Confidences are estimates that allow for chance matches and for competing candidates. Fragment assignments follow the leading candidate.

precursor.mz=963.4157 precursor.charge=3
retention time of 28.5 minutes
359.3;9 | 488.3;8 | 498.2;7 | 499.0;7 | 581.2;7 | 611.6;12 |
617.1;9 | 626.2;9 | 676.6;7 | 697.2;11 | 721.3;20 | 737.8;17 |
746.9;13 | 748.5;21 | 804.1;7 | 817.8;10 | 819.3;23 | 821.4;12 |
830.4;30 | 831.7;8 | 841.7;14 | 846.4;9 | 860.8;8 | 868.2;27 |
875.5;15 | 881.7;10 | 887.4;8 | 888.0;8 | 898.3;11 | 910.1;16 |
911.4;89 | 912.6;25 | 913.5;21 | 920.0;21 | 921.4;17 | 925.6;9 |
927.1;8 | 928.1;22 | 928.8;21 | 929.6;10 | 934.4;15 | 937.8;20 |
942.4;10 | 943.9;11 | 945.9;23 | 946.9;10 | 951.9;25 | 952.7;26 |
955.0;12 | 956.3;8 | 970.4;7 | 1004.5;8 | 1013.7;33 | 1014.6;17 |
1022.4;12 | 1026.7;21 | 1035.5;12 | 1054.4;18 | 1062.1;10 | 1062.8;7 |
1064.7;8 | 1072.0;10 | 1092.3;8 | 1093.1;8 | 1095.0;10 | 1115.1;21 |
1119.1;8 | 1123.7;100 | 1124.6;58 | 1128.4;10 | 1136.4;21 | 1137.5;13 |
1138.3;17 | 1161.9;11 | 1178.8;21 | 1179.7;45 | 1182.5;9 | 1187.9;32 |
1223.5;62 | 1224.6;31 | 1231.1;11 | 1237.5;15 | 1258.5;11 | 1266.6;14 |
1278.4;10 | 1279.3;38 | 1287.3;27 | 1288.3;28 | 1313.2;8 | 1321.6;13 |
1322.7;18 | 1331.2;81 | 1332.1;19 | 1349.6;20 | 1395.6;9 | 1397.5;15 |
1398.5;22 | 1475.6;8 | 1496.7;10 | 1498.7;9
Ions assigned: y3 at 359.3; y4 at 488.3; b5-NH3 at 498.2; y5 at 617.1; b6-NH3 at 626.2; y6 at 748.5; y7 at 819.3; y14²⁺ at 830.4; b8-NH3 at 846.4; b16²⁺ at 934.4; y9-NH3 or y17-H2O²⁺ at 1004.5; y17²⁺ at 1013.7; b18²⁺ at 1035.5; b10 at 1092.3; y18²⁺ at 1095.0; y19²⁺ at 1123.7; y10 or b20²⁺ at 1136.4; y20²⁺ at 1187.9; y11 at 1237.5; y22²⁺ at 1287.3; b23-H2O²⁺ at 1313.2; y12 at 1397.5; y13 at 1496.7
Putative peptide: NNSQAQGYNDHYVC[Carbamidomethyl]TDTTAMEEIAR
Posterior probability: 99%
Elemental formula: C117H178N36O46S2; Calculated mass: 2887.2137 Da; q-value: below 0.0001

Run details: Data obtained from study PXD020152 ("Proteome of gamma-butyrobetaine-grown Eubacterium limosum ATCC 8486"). Source species: Eubacterium limosum. Recorded for this sample: strain: ATCC 8486; genome: CP019962.1; material: cells; treatment: gamma-butyrobetaine as growth substrate; dose: 50 mM; medium: defined anaerobic low salt medium. Proteins were cut into peptides with trypsin. Acquisition instrument: Orbitrap Fusion. The fragment scans are low resolution (about ±0.5 m/z).